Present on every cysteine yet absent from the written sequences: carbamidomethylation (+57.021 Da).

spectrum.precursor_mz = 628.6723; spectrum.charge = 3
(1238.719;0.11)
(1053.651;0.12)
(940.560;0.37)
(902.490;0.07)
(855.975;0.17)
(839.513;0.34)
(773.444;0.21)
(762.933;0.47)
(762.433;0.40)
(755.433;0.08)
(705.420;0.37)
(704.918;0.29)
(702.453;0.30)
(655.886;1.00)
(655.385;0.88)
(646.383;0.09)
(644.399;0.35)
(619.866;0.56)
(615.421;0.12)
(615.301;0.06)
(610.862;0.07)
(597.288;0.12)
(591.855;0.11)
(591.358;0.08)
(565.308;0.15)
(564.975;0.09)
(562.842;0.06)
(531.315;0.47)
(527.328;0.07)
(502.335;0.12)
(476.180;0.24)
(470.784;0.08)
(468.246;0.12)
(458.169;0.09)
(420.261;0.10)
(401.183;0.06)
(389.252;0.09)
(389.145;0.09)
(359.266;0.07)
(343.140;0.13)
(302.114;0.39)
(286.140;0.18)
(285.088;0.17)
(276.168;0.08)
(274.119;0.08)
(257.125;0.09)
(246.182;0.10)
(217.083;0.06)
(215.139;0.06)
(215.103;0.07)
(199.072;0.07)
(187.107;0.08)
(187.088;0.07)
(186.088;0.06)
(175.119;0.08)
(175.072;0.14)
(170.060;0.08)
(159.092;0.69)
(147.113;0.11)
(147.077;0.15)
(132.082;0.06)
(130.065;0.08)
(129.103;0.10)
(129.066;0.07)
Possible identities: {"SSWDVAGGALTHSLLLTR": "very high"}
Modifications: none
Formula: C83H134N24O26
Intensity explained: 76%
Bond coverage: 16 of 17
Protein's organism: Homo sapiens
Order not shown by the fragments: none
Peak identities:
internal-AG: 129.066
a(2): 147.077
immonium W: 159.092
b(2): 175.072
y(1): 175.119
internal-AGG: 186.088
internal-DV-CO: 187.107
internal-DV: 215.103
internal-LT: 215.139
internal-AGGA: 257.125
internal-SW: 274.119
y(2): 276.168
internal-DVA: 286.140
internal-WD: 302.114
b(3)-H2O: 343.140
internal-SWD: 389.145
y(3): 389.252
internal-WDV: 401.183
y(7)(2+): 420.261
b(4)-H2O: 458.169
y(8)(2+): 470.784
b(4): 476.180
y(4): 502.335
y(9)(2+): 527.328
y(10)(2+): 562.842
y(11)(2+): 591.358
y(11)(2+) M+1: 591.855
y(12)-H2O(2+): 610.862
y(5): 615.421
y(12)(2+): 619.866
y(13)-H2O(2+): 646.383
y(13)(2+): 655.385
y(13)(2+) M+1: 655.886
y(6): 702.453
y(14)(2+): 704.918
y(14)(2+) M+1: 705.420
y(15)(2+): 762.433
y(15)(2+) M+1: 762.933
y(7): 839.513
y(8): 940.560
y(9): 1053.651
y(12): 1238.719

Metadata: Derived from Homo sapiens. Fragmentation: HCD.